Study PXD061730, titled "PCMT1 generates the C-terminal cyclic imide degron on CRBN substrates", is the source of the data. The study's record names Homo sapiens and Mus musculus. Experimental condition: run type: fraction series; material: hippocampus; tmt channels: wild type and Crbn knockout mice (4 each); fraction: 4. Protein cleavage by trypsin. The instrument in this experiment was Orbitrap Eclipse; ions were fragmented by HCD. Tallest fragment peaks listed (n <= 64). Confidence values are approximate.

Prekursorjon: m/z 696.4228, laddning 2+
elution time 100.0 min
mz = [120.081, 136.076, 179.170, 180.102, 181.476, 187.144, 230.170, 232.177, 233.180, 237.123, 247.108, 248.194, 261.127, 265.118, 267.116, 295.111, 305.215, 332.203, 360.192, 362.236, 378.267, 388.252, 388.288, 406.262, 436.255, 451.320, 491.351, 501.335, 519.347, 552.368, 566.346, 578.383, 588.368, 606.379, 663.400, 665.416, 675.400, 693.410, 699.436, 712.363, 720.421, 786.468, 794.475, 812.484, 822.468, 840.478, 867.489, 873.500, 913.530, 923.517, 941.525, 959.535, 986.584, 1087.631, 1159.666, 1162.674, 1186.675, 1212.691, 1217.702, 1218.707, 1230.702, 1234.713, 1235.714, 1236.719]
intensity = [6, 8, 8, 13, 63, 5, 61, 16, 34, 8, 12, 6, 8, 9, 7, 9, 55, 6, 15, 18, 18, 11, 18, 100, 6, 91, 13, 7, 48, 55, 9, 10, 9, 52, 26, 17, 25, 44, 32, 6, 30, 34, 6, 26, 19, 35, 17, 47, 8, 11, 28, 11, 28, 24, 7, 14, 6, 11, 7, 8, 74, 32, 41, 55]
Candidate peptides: {"(+304.21)-TLSSFTK(+304.21)": "99%"}
Molecular formula: C51[13C]14H108N10[15N]4O18; Calculated monoisotopic mass: 1390.8317 Da; Explained intensity: 53%; Source protein: Synaptotagmin-3 (Syt3, O35681); Taxon: Mus musculus; Measured neutral mass: 1390.831 Da
Marked peaks: 406.262 (b1); 451.320 (y1); 552.368 (y2); 305.215 (intact tag); 606.379 (b3); 519.347 (b2); 873.500 (y5); 693.410 (b4); 840.478 (b5); 786.468 (y4); 699.436 (y3); 986.584 (y6); 941.525 (b6); 812.484 (a5); 675.400 (b4-H2O); 822.468 (b5-H2O); 378.267 (a1); 665.416 (a4); 491.351 (a2); 923.517 (b6-H2O); 578.383 (a3); 588.368 (b3-H2O); 913.530 (a6); 501.335 (b2-H2O); 120.081 (Imm-F)